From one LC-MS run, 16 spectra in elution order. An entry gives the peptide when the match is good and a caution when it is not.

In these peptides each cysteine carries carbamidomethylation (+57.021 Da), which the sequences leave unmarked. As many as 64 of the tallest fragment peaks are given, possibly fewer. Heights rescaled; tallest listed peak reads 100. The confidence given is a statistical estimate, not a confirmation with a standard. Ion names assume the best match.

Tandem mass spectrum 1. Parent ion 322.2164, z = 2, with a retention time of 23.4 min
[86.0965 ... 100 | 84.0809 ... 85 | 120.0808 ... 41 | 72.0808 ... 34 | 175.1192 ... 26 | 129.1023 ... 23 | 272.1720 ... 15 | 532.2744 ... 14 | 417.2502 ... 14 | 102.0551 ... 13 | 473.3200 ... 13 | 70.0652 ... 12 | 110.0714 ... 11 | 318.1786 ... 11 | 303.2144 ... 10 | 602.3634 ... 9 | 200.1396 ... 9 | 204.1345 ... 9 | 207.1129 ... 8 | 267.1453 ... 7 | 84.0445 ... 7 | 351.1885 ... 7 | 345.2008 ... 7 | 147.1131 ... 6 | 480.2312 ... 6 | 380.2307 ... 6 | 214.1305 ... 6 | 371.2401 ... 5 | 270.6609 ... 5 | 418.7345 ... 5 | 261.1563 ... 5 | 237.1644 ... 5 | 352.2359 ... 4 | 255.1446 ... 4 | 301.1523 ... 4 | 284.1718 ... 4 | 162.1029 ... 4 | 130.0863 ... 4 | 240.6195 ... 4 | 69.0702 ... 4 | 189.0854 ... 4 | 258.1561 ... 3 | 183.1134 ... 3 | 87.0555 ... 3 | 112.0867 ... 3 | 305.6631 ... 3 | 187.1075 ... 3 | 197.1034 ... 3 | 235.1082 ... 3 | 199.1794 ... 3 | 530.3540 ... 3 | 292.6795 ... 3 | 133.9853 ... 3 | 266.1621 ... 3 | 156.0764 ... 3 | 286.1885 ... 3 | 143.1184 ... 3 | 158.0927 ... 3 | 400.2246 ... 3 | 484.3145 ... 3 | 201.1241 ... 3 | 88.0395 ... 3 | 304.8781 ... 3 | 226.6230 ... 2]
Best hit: unassigned

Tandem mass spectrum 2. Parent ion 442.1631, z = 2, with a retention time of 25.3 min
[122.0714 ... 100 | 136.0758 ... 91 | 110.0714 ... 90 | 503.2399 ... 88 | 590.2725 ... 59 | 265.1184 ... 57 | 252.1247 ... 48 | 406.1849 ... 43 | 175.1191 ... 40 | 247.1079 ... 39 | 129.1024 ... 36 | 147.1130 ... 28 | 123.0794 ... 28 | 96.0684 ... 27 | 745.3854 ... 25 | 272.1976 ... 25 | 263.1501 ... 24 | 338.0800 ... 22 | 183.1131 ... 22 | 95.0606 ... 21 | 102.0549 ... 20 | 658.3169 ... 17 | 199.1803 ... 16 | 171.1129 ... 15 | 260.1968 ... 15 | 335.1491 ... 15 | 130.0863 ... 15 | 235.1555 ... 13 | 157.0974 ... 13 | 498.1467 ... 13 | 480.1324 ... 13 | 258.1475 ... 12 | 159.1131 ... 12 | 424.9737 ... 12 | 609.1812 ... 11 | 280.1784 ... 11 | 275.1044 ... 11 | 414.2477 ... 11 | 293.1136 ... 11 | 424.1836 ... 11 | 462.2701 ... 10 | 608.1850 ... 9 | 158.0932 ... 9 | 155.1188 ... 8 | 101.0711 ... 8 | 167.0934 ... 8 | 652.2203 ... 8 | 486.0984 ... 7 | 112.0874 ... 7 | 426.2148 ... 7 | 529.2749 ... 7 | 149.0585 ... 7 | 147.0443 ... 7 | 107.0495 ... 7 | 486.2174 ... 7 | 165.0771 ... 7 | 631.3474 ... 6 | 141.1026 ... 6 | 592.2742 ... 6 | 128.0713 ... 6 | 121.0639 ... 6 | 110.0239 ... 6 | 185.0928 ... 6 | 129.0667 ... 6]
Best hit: not identified

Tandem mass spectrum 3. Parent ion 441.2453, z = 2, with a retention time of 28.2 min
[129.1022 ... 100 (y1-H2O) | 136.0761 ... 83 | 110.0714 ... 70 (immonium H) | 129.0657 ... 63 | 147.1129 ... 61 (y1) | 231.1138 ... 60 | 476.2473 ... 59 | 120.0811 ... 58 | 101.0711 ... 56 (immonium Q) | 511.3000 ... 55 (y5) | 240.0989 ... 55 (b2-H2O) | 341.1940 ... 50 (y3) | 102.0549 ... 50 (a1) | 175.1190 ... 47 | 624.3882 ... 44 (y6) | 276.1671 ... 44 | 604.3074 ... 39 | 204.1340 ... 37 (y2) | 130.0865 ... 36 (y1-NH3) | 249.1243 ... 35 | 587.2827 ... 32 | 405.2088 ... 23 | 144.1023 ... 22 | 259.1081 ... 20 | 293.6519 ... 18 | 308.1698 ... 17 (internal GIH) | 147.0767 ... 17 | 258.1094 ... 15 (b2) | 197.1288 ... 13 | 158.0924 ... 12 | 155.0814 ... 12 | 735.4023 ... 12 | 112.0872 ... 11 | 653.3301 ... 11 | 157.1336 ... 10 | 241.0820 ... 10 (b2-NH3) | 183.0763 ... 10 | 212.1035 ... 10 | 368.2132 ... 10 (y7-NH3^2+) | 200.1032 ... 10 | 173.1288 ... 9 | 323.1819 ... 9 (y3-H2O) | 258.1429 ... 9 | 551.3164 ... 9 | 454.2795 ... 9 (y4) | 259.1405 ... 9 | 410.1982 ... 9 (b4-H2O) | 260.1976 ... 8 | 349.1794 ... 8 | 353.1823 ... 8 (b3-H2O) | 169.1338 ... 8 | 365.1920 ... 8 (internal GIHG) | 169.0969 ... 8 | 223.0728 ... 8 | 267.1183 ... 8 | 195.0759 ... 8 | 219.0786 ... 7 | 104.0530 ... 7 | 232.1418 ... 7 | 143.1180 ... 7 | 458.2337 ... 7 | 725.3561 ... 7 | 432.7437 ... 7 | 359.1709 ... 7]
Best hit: EQLGIHGK - probable, 95%
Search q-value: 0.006

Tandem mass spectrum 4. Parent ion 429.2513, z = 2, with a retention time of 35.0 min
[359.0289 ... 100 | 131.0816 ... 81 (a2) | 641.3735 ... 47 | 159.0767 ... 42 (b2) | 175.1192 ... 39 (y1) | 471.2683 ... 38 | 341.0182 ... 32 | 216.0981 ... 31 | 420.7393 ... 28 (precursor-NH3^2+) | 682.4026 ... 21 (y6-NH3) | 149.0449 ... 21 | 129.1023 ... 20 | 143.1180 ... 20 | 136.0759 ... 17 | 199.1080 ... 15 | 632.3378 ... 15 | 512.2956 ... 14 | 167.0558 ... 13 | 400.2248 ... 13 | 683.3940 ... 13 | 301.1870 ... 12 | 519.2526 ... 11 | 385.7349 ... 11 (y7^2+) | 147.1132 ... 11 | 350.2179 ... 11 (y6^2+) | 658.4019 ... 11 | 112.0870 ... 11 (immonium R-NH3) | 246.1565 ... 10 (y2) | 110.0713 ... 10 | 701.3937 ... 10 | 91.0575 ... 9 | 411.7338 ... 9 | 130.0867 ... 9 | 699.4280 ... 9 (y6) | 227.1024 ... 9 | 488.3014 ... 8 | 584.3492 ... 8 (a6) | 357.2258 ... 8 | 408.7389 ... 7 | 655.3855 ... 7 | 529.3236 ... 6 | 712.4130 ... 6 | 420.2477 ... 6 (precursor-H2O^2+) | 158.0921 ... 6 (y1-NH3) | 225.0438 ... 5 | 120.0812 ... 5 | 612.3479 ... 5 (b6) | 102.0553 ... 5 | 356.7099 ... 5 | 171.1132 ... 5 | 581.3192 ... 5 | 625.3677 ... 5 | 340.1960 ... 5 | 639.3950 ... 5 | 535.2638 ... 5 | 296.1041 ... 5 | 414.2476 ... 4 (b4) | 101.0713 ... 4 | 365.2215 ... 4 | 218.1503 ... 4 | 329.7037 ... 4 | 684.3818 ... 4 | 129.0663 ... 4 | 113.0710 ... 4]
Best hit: SAVRPTAR - uncertain, 60%

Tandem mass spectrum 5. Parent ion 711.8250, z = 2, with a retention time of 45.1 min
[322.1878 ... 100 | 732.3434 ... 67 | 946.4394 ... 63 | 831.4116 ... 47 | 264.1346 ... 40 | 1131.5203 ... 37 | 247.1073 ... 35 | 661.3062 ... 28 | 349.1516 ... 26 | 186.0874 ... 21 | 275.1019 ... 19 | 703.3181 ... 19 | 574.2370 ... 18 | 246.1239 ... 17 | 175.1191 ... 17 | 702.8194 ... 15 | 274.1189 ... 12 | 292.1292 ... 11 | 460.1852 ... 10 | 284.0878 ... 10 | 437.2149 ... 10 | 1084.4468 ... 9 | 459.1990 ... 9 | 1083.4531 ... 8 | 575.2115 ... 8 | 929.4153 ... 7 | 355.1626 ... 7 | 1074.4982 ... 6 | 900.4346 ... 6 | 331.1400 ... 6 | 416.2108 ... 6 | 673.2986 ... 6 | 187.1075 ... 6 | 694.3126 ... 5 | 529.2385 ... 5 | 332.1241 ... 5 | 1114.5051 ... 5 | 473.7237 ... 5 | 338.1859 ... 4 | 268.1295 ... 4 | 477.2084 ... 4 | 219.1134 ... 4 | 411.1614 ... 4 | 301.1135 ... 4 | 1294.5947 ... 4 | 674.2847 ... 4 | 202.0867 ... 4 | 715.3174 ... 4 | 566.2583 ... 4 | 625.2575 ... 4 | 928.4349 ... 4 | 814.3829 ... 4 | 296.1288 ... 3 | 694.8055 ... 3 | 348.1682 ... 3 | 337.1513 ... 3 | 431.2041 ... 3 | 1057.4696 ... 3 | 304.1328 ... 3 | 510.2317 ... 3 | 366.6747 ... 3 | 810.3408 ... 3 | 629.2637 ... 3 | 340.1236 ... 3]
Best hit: unassigned

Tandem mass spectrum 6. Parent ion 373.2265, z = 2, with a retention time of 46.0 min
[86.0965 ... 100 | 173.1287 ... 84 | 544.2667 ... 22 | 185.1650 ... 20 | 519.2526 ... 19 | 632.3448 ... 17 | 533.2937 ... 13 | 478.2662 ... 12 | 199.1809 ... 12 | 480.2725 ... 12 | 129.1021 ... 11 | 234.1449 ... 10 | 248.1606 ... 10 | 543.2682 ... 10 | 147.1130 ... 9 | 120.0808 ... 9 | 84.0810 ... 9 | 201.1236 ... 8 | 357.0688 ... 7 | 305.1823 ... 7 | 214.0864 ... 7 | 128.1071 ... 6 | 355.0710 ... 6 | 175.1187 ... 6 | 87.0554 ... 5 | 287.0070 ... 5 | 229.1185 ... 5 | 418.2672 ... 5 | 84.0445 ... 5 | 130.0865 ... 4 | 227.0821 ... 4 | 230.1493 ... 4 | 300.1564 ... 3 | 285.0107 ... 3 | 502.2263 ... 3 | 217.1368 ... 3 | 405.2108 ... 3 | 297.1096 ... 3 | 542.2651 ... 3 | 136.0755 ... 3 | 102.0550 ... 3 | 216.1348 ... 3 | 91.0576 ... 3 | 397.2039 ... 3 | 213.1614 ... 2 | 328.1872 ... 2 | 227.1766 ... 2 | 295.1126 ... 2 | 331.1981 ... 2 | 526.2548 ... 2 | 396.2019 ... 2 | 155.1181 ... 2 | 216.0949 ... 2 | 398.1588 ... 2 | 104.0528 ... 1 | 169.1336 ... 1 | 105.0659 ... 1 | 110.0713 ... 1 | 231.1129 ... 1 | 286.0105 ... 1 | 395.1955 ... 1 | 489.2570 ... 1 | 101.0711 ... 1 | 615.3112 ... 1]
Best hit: no peptide assigned

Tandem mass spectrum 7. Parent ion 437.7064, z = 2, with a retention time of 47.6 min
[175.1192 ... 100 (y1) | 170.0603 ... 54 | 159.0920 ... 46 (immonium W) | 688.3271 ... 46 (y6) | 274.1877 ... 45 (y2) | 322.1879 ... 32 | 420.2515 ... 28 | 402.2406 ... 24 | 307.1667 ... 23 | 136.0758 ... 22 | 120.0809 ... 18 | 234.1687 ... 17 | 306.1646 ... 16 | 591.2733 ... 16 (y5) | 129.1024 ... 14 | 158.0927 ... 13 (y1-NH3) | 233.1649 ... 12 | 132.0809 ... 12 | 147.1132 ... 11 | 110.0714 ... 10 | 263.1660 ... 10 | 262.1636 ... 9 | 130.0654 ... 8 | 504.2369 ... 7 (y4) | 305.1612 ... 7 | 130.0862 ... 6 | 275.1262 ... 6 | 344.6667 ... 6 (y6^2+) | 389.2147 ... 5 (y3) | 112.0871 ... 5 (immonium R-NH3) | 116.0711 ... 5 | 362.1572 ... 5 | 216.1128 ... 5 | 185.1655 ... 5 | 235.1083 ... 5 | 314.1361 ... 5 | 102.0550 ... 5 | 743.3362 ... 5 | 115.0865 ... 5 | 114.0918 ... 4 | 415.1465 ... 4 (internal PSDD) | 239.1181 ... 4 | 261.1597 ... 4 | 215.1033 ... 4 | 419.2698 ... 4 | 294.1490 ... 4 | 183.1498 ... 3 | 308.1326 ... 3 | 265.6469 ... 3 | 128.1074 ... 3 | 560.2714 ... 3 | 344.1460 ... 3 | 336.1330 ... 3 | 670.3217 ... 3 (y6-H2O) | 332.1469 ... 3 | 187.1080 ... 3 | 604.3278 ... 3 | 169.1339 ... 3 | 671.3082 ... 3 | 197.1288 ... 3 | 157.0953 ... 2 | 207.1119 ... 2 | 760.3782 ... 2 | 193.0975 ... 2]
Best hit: WPSDDVR - probable, 95%
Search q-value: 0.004

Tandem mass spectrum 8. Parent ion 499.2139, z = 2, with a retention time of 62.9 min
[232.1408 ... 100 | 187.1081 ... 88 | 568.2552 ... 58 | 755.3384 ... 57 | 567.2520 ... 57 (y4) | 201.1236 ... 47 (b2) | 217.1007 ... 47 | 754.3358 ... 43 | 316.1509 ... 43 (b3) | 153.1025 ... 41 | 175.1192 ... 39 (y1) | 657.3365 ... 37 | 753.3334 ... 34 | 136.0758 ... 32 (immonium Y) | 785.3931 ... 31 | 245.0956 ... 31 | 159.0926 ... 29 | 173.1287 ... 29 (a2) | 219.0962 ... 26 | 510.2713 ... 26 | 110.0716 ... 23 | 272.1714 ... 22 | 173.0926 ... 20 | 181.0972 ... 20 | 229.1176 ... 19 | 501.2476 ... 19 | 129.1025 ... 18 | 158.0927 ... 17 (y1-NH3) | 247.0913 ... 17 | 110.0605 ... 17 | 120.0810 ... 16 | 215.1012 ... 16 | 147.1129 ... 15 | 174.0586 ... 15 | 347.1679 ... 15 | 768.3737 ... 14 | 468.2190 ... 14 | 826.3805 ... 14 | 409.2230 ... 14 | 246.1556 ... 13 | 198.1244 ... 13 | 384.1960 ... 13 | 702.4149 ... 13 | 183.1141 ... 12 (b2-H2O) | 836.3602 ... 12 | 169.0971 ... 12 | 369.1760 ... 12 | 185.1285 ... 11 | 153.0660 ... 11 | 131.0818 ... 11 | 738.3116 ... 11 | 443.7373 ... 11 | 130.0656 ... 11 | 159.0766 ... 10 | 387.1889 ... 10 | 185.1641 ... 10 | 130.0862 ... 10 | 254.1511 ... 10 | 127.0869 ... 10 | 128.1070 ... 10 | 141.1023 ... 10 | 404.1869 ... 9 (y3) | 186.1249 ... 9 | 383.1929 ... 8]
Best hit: VTDDYDNR - uncertain, 50%

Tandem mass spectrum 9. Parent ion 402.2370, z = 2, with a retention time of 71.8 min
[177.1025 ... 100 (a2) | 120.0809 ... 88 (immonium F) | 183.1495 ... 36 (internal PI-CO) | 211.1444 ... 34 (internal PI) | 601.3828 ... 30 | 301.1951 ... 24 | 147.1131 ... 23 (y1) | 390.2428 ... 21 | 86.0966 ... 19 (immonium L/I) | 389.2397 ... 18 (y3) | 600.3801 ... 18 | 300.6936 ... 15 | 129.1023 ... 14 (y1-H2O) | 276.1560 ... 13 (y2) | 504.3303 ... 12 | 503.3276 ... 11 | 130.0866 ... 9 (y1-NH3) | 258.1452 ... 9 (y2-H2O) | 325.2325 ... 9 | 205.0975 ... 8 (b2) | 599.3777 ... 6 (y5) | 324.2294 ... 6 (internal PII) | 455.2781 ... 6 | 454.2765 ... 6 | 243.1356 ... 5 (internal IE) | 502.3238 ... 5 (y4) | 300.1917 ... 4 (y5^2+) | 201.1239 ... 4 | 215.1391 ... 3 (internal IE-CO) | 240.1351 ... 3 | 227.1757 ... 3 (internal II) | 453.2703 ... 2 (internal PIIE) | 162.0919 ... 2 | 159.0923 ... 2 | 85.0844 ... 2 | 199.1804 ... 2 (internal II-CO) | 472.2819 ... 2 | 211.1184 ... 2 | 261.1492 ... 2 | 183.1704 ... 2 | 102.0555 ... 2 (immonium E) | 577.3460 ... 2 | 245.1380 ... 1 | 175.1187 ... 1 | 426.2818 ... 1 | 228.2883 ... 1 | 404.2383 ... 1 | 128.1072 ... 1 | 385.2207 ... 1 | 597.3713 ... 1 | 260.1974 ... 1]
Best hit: GFPIIEK - favoured, 80%

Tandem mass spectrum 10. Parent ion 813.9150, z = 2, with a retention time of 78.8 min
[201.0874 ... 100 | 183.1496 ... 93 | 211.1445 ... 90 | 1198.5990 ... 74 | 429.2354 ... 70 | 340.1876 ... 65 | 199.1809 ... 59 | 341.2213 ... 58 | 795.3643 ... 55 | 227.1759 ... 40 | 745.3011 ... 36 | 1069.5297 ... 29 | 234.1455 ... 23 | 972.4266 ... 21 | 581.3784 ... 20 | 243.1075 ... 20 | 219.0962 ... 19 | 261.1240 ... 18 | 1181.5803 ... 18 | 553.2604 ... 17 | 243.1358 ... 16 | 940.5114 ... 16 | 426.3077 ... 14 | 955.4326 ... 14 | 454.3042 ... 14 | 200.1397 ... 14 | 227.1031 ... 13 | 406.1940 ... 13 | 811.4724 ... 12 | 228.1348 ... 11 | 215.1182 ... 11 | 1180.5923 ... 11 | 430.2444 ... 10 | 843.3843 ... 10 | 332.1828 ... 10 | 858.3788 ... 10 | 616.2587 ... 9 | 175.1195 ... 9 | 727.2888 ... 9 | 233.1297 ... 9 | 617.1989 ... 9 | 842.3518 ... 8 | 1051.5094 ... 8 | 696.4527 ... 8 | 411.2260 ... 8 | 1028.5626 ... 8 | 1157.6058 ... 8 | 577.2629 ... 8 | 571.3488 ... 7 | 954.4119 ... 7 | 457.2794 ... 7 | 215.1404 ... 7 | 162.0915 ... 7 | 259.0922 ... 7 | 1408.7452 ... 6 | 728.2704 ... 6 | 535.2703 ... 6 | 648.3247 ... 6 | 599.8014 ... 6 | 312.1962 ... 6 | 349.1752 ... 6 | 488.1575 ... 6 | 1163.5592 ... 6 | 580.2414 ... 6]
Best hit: none found

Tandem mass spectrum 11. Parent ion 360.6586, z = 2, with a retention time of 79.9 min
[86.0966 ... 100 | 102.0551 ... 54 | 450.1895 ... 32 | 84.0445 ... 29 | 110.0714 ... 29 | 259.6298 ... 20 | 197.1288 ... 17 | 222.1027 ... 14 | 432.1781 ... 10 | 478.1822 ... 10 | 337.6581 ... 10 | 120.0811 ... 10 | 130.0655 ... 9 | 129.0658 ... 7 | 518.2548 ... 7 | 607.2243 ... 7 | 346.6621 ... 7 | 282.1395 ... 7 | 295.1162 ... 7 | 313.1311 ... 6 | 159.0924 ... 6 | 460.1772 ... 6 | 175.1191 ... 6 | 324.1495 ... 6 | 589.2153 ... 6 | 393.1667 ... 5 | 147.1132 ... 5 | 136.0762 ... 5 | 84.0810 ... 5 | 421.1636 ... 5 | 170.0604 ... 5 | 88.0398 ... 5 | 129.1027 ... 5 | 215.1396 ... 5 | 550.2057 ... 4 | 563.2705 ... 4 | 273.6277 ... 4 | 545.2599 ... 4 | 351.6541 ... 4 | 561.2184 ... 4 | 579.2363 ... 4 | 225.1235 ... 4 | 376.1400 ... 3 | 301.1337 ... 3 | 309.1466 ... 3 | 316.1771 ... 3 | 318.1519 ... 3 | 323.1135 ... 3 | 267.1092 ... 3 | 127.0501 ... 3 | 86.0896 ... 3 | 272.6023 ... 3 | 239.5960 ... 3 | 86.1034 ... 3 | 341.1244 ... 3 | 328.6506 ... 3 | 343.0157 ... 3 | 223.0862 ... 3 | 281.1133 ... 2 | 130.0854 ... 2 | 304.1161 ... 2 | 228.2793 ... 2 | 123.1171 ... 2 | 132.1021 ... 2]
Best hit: unassigned

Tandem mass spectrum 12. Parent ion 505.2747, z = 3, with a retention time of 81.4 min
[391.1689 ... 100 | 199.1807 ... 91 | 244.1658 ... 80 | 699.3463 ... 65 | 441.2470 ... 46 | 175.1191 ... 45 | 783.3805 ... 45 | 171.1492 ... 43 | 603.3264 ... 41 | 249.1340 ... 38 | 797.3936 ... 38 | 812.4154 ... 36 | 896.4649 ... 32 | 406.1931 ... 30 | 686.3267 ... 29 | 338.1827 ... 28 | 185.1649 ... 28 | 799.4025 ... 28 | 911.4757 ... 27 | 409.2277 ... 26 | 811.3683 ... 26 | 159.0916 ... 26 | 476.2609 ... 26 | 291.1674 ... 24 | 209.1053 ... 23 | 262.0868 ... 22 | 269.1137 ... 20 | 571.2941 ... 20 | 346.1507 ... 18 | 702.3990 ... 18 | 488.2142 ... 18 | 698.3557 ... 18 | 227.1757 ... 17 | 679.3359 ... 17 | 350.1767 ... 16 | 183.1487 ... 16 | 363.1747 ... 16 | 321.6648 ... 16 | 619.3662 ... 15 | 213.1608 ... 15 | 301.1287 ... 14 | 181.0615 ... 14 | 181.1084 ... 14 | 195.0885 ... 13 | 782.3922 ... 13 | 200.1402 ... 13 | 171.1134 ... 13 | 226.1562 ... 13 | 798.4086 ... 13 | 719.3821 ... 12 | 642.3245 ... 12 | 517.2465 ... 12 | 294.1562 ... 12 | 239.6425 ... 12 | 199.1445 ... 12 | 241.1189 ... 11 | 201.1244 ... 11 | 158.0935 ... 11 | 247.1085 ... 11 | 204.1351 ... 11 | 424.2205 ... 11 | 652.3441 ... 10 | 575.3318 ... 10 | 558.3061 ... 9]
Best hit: none found

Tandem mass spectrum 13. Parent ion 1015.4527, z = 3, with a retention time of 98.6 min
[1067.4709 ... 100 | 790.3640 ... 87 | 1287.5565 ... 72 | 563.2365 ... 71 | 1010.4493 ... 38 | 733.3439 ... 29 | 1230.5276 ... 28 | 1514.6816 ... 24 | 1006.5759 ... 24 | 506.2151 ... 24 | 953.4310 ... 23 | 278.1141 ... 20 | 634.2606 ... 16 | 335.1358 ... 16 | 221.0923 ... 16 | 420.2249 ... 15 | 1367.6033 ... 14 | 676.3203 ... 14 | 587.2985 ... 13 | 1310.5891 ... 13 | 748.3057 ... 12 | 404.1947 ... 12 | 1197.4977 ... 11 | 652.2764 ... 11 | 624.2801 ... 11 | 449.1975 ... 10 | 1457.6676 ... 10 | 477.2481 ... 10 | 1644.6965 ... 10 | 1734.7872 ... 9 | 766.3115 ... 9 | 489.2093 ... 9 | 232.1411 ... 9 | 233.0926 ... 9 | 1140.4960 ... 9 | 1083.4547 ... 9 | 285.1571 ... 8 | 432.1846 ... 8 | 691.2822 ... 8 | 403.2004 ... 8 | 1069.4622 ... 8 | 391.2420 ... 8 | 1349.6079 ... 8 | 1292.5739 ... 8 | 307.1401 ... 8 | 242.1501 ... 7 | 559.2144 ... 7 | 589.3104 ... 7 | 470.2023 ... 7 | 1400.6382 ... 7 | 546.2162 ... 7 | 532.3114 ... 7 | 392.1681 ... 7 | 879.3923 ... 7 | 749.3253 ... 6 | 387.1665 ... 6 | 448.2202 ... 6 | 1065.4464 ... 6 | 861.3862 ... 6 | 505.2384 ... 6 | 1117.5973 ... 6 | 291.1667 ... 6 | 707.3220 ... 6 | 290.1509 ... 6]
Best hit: unidentified

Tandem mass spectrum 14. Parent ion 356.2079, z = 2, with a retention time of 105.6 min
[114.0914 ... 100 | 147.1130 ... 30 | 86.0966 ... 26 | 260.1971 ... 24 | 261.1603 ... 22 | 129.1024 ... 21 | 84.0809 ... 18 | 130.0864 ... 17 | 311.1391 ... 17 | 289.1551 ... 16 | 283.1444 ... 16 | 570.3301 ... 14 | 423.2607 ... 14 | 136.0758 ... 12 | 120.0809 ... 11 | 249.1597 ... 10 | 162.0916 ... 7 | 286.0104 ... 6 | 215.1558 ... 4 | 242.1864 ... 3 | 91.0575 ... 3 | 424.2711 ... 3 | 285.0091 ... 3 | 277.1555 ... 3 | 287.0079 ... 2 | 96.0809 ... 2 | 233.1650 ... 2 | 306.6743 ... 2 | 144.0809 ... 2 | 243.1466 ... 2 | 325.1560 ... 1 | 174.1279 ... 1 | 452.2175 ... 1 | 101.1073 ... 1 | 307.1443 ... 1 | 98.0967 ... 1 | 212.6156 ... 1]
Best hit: unknown

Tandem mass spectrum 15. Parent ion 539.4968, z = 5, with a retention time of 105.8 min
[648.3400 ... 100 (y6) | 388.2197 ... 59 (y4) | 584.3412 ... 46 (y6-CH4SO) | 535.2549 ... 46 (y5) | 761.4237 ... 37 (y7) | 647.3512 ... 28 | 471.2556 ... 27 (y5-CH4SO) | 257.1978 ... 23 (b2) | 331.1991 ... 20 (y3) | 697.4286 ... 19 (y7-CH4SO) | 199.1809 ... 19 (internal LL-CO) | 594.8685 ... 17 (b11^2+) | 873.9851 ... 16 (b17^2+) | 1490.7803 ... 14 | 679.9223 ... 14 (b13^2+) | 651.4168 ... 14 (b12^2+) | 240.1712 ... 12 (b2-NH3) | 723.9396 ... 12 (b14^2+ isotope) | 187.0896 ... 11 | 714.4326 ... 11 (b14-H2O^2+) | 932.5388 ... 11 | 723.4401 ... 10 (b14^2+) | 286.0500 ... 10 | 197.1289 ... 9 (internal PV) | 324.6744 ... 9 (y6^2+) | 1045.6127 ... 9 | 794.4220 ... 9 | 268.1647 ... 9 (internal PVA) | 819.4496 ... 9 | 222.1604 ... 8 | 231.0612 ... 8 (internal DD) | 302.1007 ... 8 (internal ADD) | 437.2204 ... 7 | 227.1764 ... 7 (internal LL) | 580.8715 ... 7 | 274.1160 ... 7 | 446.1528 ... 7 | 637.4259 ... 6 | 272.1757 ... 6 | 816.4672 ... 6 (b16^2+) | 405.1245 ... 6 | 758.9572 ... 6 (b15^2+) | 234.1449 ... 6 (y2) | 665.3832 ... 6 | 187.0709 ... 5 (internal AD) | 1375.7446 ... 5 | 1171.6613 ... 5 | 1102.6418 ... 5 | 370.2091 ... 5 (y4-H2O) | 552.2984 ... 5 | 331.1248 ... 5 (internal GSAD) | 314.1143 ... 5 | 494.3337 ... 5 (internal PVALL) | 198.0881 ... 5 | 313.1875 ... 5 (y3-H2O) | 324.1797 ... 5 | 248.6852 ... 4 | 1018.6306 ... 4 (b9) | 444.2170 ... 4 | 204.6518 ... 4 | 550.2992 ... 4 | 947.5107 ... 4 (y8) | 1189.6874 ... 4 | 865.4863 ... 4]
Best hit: KKPVALLMHGLLGSADDWLLM(ox)GPSK - secure, 99%
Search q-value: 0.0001

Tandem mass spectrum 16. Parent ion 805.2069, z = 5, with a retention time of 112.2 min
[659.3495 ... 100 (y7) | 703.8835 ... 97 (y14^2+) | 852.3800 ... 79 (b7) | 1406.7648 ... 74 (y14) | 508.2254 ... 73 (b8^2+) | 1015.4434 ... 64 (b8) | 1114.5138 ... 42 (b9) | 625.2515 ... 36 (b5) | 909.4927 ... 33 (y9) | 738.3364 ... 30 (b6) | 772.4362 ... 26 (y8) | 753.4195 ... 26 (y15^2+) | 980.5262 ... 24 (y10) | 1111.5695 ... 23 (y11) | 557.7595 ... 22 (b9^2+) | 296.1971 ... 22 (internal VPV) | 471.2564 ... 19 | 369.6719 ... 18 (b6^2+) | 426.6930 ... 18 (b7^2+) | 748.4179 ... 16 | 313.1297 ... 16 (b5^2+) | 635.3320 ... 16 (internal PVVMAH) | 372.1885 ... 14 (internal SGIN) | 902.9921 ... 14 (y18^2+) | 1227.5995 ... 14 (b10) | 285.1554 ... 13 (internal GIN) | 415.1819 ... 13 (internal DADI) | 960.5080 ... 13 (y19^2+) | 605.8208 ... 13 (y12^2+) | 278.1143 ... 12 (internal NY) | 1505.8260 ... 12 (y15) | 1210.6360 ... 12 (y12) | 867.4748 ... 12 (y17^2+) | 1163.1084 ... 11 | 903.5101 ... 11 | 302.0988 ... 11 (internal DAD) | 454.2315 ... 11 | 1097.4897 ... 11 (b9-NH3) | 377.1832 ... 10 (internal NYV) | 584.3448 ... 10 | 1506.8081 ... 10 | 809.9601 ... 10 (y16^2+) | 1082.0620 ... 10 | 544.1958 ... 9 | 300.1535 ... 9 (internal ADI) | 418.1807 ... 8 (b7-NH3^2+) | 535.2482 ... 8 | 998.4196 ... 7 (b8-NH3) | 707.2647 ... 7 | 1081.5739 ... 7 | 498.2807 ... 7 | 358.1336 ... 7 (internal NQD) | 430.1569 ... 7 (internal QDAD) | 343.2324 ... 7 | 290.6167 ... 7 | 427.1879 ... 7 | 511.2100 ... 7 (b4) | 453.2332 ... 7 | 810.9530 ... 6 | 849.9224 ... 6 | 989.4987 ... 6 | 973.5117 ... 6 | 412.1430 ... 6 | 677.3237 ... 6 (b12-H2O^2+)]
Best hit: HVCNNLNYVISGINVYNQDADIVPVVMAHLPAGTSAR - secure, 99%
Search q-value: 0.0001

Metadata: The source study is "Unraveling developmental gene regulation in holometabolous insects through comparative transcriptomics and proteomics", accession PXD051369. Biological source: Bombyx mori. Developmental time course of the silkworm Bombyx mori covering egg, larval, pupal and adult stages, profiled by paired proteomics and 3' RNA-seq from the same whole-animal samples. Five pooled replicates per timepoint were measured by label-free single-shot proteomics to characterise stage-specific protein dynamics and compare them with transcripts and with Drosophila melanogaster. Sample details: material: whole animal; time: egg, freshly laid (white); stage: egg. Cleaved with trypsin. The spectra come from Orbitrap Exploris 480, and fragmentation was by HCD.